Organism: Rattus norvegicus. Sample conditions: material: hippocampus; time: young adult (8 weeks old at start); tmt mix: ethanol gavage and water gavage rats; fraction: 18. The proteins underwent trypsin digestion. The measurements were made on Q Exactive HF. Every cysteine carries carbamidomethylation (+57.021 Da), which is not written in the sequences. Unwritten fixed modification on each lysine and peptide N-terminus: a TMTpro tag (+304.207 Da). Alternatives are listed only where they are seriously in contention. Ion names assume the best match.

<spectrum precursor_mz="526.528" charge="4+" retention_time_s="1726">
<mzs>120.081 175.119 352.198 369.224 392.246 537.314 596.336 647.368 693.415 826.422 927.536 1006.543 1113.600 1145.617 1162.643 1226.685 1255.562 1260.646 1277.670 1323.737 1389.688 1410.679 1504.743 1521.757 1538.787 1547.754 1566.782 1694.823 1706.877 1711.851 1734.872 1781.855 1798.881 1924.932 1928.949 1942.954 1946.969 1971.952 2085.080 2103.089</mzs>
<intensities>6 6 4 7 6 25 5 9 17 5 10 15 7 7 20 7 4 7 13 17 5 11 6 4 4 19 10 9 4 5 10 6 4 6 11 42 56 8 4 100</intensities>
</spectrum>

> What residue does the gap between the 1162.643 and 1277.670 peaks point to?
A residue mass of 115.027, that of aspartate (D), matches the observed gap of 115.027.

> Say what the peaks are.
Imm-F 120.08
y1 175.12
y3-NH3 352.20
y3 369.22
b1 392.25
y5 537.31
b3 596.34
y6 693.42
b5 826.42
y9 1006.54
y10-NH3 1145.62
y10 1162.64
y11-NH3 1260.65
y11 1277.67
y12-NH3 1389.69
b10 1410.68
a11 1538.79
y14-NH3 1547.75
b11 1566.78
y15-NH3 1694.82
a13 1706.88
y15 1711.85
b13 1734.87
p 2103.09

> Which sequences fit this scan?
{"SFGTEDRPTDRPAPPR": "confident, 99%"}

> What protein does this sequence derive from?
LSM family member 14B (Lsm14b, A0A0G2JZY0), residues 138 to 153.

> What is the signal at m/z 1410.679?
mz=1410.679; ion=b10; description=the first 10 residues (SFGTEDRPTD), charge 1+

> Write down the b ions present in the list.
b1, b3, b5, b10, b11 and b13.

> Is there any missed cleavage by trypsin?
None present.